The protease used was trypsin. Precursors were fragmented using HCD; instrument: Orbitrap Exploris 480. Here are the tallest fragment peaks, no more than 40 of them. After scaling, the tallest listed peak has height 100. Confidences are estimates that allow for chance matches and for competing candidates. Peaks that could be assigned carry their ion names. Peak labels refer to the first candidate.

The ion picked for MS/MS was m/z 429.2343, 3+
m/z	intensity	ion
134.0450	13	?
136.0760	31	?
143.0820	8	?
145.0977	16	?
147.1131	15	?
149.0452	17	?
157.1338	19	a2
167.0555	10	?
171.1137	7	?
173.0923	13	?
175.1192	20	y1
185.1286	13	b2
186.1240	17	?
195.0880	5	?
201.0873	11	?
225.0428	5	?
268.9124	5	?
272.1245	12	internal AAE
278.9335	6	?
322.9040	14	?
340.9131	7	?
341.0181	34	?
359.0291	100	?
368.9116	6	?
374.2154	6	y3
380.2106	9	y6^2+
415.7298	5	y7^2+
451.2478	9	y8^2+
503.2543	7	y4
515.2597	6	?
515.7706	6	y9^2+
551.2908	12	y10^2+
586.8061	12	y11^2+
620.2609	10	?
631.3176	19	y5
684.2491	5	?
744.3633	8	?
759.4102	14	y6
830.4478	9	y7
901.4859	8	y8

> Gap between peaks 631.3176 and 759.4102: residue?
Difference 128.0926, in line with lysine (K) (residue mass 128.0950).

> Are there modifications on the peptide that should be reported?
None to report.

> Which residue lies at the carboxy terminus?
Arginine, symbol R.

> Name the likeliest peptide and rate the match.
1) LAAEAAKQEAQR (confident, 99%)

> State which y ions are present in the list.
y1, y3, y4, y5, y6, y7, y8, y9, y10 and y11.